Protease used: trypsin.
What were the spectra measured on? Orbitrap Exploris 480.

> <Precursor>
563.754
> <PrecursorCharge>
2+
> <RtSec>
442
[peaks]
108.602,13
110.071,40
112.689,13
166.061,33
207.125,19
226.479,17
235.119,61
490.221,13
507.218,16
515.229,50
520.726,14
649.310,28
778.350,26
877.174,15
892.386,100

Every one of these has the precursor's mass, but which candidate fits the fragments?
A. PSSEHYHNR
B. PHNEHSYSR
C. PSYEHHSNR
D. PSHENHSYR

B fits best. Matched b and y ions: 1 for A, 5 for B, 1 for C and 1 for D.

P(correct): 99%
Explained peaks: [(649.310, "y5"), (778.350, "y6"), (892.386, "y7"), (515.229, "y8^2"), (235.119, "b2"), (207.125, "a2"), (110.071, "imm. H")]